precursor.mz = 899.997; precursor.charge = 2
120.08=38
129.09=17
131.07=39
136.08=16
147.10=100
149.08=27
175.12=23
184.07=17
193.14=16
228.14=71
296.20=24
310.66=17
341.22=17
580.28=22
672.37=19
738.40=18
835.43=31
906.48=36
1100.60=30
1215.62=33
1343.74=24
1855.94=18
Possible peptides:
1. LNLDPNLLAGVVSQAM(ox)K (90%)
Backbone bonds with an ion: 6 of 16; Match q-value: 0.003; Protein: Ribonuclease P protein component, mitochondrial (RPM2, Q02773); Protein's organism: Saccharomyces cerevisiae; Stretches of unproven order: L1-N2, P5-L8, G10-V12, S13-K17
Fragment matches:
120.08=38 <unassigned>
129.09=17 <unassigned>
131.07=39 <unassigned>
136.08=16 <unassigned>
147.10=100 <unassigned>
149.08=27 <unassigned>
175.12=23 <unassigned>
184.07=17 <unassigned>
193.14=16 <unassigned>
228.14=71 <b2>
296.20=24 <unassigned>
310.66=17 <unassigned>
341.22=17 <b3>
580.28=22 <y5>
672.37=19 <y13++>
738.40=18 <unassigned>
835.43=31 <y8>
906.48=36 <y9>
1100.60=30 <unassigned>
1215.62=33 <unassigned>
1343.74=24 <y13>
1855.94=18 <unassigned>

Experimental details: Species of origin: Saccharomyces cerevisiae. Sample conditions: material: mitochondria; genotype: fmp40 deletion; method: Orbitrap Exploris 480, DDA positive mode. Digestion of the proteins employed trypsin. Fragmentation technique: HCD.